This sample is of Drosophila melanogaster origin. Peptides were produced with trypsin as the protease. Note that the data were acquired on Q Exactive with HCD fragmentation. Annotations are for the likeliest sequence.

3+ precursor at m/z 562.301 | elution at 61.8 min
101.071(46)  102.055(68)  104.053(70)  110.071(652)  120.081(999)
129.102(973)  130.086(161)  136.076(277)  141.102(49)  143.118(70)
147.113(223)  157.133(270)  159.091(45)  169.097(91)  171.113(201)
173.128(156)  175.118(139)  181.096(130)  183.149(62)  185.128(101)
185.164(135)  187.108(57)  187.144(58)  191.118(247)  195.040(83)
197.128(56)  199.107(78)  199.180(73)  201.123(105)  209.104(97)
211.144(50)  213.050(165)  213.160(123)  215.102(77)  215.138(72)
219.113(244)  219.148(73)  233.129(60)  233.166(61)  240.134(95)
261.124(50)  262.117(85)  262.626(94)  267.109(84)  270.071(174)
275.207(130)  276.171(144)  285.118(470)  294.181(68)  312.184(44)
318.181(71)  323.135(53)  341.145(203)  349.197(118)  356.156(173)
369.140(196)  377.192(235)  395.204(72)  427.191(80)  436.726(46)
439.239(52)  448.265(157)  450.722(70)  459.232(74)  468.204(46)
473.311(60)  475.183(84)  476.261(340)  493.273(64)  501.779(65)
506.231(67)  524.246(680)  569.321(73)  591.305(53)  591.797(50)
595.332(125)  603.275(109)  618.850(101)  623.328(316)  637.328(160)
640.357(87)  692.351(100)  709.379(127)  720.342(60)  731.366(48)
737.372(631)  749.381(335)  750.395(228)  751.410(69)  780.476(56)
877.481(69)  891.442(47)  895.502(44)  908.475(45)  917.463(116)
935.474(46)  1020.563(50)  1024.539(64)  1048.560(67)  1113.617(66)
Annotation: y2 285.118 | y3 356.156 | y4 427.191 | y5 524.246 | y5 2+ 262.626 | y6 637.328 | b3 377.192 | b4 476.261 | b5 623.328 | b6 737.372 | b8 935.474 | b9 1048.560 | y2-H2O 267.109 | y5-H2O 506.231 | b4-NH3 459.232 | b6-NH3 720.342 | b8-H2O 917.463 | a3 349.197 | a4 448.265 | a5 595.332 | a6 709.379 | a9 1020.563 | internal PAA 240.134 | immonium E 102.055 | immonium H 110.071 | immonium F 120.081 | immonium Y 136.076
Rank 1: RGYVFNPTLLPAAHE (firm, 99%)
Formula: C78H117N21O21
Calculated mass: 1683.8733 Da
Matched intensity: 44%
Cleavages seen: 10 of 14
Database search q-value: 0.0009
Observed mass: 1683.881 Da
Specificity: one end was not made by the enzyme
Order not shown by the fragments: R1-Y3, P7-T8, H14-E15